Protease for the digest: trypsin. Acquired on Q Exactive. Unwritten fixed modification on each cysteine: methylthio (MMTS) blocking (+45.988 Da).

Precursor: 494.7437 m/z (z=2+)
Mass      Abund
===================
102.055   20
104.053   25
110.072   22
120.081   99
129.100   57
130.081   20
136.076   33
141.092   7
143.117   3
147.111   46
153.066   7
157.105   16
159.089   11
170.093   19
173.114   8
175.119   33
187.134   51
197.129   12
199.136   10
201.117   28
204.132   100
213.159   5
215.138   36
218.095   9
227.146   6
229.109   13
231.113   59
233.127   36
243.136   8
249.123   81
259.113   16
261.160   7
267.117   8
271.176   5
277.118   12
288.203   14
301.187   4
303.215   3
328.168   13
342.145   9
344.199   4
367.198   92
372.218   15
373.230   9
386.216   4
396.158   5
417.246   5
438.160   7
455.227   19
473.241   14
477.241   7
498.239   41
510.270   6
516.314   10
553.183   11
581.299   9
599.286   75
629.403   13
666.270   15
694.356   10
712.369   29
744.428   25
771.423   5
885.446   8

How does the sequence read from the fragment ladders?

Since the precursor at m/z 494.7437 has charge 2+, its neutral mass is 987.473 Da.

y series, C-terminal end first, starting from the mass of water plus a proton (19.018):
y1 147.111: +128.093 = K
y2 204.132: +57.021 = G
y3 367.198: +163.066 = Y
y4 498.239: +131.041 = M
y5 599.286: +101.047 = T
y6 712.369: +113.083 = L/I
What remains between the final y ion and the whole peptide (MH+)? 276.11 = a mass that would fit E + F

So far the sequence reads [276.11]LTMYGK, with masses in place of the unread parts. Mass does not tell L from I, so L stands for either.

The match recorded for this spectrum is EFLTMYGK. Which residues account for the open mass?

Gap 276.11 -> EF (276.111)
The whole peptide comes to 987.474 Da, against 987.473 measured.

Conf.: 99%
Assigned peaks:
y2: 204.13
imm F: 120.08
y3: 367.20
a2: 249.12
y5: 599.29
y1: 147.11
y4: 498.24
int(LT): 215.14
imm Y: 136.08
y6: 712.37
imm M: 104.05
a1: 102.06
b4-H2O: 473.24
b2: 277.12
int(LT-H2O): 197.13
y6-H2O: 694.36
int(FL): 261.16
int(TMY): 396.16